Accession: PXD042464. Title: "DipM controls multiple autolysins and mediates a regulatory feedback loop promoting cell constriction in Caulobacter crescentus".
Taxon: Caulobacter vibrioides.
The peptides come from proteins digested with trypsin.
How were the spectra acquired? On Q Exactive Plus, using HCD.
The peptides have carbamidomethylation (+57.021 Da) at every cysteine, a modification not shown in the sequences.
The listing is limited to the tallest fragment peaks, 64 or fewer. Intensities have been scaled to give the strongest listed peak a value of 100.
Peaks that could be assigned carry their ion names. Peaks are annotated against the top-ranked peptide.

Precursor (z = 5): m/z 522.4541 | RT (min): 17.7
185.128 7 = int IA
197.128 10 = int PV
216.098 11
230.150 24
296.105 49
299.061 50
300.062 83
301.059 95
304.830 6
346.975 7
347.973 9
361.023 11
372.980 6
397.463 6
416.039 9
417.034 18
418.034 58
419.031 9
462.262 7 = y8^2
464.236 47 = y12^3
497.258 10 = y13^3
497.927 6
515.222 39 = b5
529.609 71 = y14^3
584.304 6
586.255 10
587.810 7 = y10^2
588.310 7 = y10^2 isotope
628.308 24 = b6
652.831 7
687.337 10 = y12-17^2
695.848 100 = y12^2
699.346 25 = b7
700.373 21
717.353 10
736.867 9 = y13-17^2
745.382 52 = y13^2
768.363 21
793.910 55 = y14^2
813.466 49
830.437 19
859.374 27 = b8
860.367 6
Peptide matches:
- GRDGEIACYPVSENHHEGGVLRR: 0.90
Formula: C108H170N38O36S
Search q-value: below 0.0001
Protein: N5-carboxyaminoimidazole ribonucleotide synthase (purK, A0A0H3CBG8)
Position in protein: 200-222
Protein's organism: Caulobacter vibrioides